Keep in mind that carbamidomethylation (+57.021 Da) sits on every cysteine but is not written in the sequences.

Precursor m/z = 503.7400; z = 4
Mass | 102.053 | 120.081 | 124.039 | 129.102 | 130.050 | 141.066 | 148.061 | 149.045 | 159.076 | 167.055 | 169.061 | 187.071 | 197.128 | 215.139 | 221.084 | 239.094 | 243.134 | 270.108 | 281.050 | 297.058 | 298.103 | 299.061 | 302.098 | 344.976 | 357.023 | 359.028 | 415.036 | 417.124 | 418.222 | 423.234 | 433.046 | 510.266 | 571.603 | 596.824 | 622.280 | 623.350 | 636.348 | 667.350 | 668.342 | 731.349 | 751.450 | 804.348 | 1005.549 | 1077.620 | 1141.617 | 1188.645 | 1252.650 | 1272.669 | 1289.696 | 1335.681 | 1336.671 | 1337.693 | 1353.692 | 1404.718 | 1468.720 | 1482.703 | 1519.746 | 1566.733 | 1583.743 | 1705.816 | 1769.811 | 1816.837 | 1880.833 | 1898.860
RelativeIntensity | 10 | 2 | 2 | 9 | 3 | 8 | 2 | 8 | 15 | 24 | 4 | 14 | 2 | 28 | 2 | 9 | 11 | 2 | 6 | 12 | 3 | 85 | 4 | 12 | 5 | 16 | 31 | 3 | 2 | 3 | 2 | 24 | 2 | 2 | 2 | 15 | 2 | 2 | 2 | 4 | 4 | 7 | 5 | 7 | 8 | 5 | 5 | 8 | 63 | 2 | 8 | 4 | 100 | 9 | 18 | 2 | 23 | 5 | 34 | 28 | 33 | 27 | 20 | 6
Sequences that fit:
1) LEGEDDPDRSM(+15.99)KLSFRT - almost certain, 99%
Modifications: oxidation on M11
Molecular formula: C83H134N24O32S
Monoisotopic mass: 2010.9317 Da
Intensity explained: 62%
From protein: Chromogranin-A (Chga, P26339)
Measured neutral mass: 2010.931 Da
Order not fixed by the main ion series: P7-D8, R9-M11, F15-T17
Fragment assignments: y(11) (1353.692); y(11)-CH4SO (1289.696); y(13) (1583.743); y(15) (1769.811); y(15)-CH4SO (1705.816); a(2) (215.139); y(4) (510.266); y(13)-CH4SO (1519.746); y(16)-H2O (1880.833); y(12) (1468.720); y(5) (623.350); int. EG-CO (159.076); int. EG (187.071); b(2) (243.134); y(1)-H2O (102.053); y(12)-CH4SO (1404.718); y(9) (1141.617); y(11)-NH3 (1336.671); y(9)-CH4SO (1077.620); y(16) (1898.860); y(13)-NH3 (1566.733); int. EG-H2O (169.061); int. PDRSM(+15.99)K (731.349); y(6) (751.450); int. GED (302.098); y(3) (423.234); int. GEDD (417.124); y(11)-H2O++ (668.342); y(11)-H2O (1335.681); y(14)+++ (571.603); imm. F (120.081)

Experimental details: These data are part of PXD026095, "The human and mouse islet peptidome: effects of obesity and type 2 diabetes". The study's record names Homo sapiens and Mus musculus. No protease step here; the peptides were measured undigested. MS instrument: Q Exactive.